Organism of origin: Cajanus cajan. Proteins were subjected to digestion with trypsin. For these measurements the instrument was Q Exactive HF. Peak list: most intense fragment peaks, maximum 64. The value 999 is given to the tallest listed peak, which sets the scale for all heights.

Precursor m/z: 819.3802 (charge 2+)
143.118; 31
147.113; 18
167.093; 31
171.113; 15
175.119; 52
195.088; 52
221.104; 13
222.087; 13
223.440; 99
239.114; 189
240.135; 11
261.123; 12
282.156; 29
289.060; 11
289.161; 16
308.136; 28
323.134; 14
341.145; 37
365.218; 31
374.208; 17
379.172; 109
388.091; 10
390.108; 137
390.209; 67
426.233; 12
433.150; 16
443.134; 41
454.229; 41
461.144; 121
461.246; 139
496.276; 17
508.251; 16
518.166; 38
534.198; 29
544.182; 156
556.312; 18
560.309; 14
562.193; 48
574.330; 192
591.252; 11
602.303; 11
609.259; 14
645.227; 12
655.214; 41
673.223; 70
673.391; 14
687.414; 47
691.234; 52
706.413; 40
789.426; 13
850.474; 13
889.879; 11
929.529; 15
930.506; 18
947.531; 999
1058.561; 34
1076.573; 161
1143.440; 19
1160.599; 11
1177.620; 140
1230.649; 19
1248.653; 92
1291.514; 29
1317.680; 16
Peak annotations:
y1 +R	175.119
y2 +N	289.161
y3 +T	390.209
y4 +A	461.246
y5 +L	574.330
y6 +I	687.414
y7 +Y	850.474
y8 +P	947.531
y9 +E	1076.573
y10 +T	1177.620
y11 +A	1248.653
b2 +TH	239.114
b3 +C[Trioxidation]	390.108
b4 +A	461.144
b5 +T	562.193
b6 +E	691.234
y8-17	930.506
y9-18	1058.561
y10-17	1160.599
y11-18	1230.649
b2-18	221.104
b4-18	443.134
b5-18	544.182
b6-18	673.223
a4	433.150
a5	534.198
int PY	261.123
int HC[Trioxidation]	289.060
int PYI	374.208
Candidates:
#1 THC[Trioxidation]ATEPYILATNR: 0.90
Modified residues: trioxidation on C3; Molecular formula: C68H108N20O25S; Mass error: -3.5 ppm; Intensity explained: 76%; Source protein: Lipoxygenase (KK1_021865, A0A151TMH0); Residues: 564-577; Precursor neutral mass: 1636.746 Da; Order not shown by the fragments: T1-H2